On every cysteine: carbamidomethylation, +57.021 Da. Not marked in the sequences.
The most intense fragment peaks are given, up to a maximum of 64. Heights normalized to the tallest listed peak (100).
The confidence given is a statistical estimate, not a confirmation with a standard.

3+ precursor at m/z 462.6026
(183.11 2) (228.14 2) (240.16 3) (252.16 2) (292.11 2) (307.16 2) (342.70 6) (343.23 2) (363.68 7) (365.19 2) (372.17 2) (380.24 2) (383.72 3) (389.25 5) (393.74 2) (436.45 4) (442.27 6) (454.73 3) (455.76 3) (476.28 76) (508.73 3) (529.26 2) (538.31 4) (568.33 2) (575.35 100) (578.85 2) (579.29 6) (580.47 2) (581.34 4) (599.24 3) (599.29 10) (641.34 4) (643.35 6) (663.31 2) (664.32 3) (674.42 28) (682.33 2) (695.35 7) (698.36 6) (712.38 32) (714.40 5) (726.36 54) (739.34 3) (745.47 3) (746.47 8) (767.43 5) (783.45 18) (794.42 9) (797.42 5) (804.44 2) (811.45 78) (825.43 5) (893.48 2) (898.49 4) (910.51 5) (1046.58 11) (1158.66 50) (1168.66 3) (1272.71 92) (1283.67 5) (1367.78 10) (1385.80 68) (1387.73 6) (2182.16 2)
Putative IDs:
#1 LNLHYAVVSK[hydroxyisobutyryl]R [0.90]
Mods: hydroxyisobutyrylation on K10; Theoretical neutral mass: 1384.7827 Da; Protein: Glutamine--tRNA ligase (Qars1, Q8BML9); Position in protein: 487-497; Species: Mus musculus; Precursor neutral mass: 1384.786 Da; Order taken from the database: L3-Y5, K10-R11
What each peak is:
(183.11 2) [?] (228.14 2) [b2] (240.16 3) [?] (252.16 2) [?] (292.11 2) [?] (307.16 2) [?] (342.70 6) [?] (343.23 2) [?] (363.68 7) [?] (365.19 2) [?] (372.17 2) [int. HYA] (380.24 2) [?] (383.72 3) [?] (389.25 5) [y2] (393.74 2) [?] (436.45 4) [?] (442.27 6) [?] (454.73 3) [?] (455.76 3) [b8²⁺] (476.28 76) [y3] (508.73 3) [?] (529.26 2) [?] (538.31 4) [?] (568.33 2) [?] (575.35 100) [y4] (578.85 2) [?] (579.29 6) [?] (580.47 2) [?] (581.34 4) [?] (599.24 3) [?] (599.29 10) [?] (641.34 4) [b5] (643.35 6) [?] (663.31 2) [?] (664.32 3) [?] (674.42 28) [y5] (682.33 2) [?] (695.35 7) [b6-NH3] (698.36 6) [?] (712.38 32) [b6] (714.40 5) [?] (726.36 54) [?] (739.34 3) [?] (745.47 3) [y6] (746.47 8) [?] (767.43 5) [?] (783.45 18) [a7] (794.42 9) [b7-NH3] (797.42 5) [?] (804.44 2) [?] (811.45 78) [b7] (825.43 5) [?] (893.48 2) [b8-NH3] (898.49 4) [?] (910.51 5) [b8] (1046.58 11) [?] (1158.66 50) [y9] (1168.66 3) [?] (1272.71 92) [y10] (1283.67 5) [?] (1367.78 10) [?] (1385.80 68) [?] (1387.73 6) [?] (2182.16 2) [?]

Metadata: This one is from Mus musculus. Sample conditions: material: kidney. Protease for the digest: trypsin. Instrument | timsTOF Pro. Charge deconvolution was applied to those fragments whose charge was readable.